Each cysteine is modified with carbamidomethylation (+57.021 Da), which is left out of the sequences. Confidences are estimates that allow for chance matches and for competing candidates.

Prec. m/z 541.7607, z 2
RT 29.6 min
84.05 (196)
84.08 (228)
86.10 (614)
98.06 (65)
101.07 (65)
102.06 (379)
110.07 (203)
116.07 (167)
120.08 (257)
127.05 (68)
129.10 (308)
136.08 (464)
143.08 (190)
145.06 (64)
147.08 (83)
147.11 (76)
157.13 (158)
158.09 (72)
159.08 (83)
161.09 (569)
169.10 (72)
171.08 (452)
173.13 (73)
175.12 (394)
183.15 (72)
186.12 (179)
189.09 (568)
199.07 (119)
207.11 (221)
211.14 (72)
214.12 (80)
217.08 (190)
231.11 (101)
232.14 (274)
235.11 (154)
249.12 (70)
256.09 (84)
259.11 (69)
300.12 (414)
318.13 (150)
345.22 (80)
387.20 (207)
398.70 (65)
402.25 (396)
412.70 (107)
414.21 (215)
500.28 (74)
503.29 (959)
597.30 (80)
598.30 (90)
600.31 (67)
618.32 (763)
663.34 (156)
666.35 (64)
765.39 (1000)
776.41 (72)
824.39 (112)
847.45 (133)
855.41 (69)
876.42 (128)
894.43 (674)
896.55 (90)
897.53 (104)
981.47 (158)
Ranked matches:
1) TSEFDTGIGR (high)
Modifications: none
Chemical formula: C45H71N13O18
Theoretical neutral mass: 1081.5040 Da
Matched intensity: 64%
Bond coverage: 9 of 9
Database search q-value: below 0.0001
Observed mass: 1081.507 Da
Peak assignments:
- y1 +R, 175.12
- y2 +G, 232.14
- y3 +I, 345.22
- y4 +G, 402.25
- y5 +T, 503.29
- y6 +D, 618.32
- y7 +F, 765.39
- y8 +E, 894.43
- y9 +S, 981.47
- b2 +TS, 189.09
- b3 +E, 318.13
- y1-17, 158.09
- y6-18, 600.31
- y8-18, 876.42
- b2-18, 171.08
- b3-18, 300.12
- a2, 161.09
- TG internal, 159.08
- SE-18 internal, 199.07
- SE internal, 217.08
- immonium E-18, 84.05
- immonium L/I, 86.10
- immonium E, 102.06
- immonium F, 120.08

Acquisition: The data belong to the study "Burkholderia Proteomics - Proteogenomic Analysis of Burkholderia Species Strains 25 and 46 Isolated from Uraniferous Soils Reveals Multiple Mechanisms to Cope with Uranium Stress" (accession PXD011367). Sample origin: Burkholderia sp. H5.7(2011). The sample: strain: SRS-46; genome: SAMN08567954; material: cells; treatment: untreated (no uranium); dose: 0 µM uranium; time: 1 day; medium: 4 M medium with 0.04% yeast extract. Protein cleavage by trypsin. The peptides were measured on Q Exactive.